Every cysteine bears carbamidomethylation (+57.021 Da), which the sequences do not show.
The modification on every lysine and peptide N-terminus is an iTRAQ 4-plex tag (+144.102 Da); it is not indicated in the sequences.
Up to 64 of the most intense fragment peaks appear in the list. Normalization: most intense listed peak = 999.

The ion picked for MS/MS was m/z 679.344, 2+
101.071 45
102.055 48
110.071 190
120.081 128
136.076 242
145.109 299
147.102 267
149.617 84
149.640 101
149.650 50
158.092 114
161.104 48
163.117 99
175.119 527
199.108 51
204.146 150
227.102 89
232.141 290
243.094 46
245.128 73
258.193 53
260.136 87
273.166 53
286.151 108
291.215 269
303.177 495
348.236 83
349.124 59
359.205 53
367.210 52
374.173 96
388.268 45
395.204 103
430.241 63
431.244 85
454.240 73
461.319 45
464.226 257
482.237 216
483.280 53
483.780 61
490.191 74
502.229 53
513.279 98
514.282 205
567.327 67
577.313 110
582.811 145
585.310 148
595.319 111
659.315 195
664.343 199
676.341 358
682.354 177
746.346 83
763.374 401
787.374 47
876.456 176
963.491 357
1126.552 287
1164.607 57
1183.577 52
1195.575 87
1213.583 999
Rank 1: SYSLSPFEQR
Assignment confidence: confident, 99%
Formula: C58[13C]3H92N15[15N]O19; Monoisotopic mass: 1356.6796 Da; Bond coverage: 7 of 9; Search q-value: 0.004; Organism: Mus musculus; Measured neutral mass: 1356.673 Da; Termini: one end was not made by the enzyme; Order taken from the database: P6-E8
Peak assignments:
| m/z | ion |
|---|---|
| 101.071 | imm Q |
| 102.055 | imm E |
| 120.081 | imm F |
| 136.076 | imm Y |
| 145.109 | intact tag |
| 158.092 | y1-17 |
| 175.119 | y1 |
| 204.146 | a1 |
| 232.141 | b1 |
| 245.128 | int PF |
| 286.151 | y2-17 |
| 303.177 | y2 |
| 367.210 | a2 |
| 374.173 | int PFE |
| 395.204 | b2 |
| 454.240 | a3 |
| 464.226 | b3-18 |
| 482.237 | b3 |
| 502.229 | int PFEQ |
| 567.327 | a4 |
| 577.313 | b4-18 |
| 595.319 | b4 |
| 659.315 | y5-17 |
| 664.343 | b5-18 |
| 676.341 | y5 |
| 682.354 | b5 |
| 746.346 | y6-17 |
| 763.374 | y6 |
| 876.456 | y7 |
| 963.491 | y8 |
| 1126.552 | y9 |
| 1183.577 | b9 |

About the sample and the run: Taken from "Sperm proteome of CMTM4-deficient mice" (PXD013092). organism=Mus musculus. Sample details: material: sperm; itraq mix: Cmtm4 knockout and wild type. The enzyme used for digestion was trypsin. The peptides were measured on Q Exactive.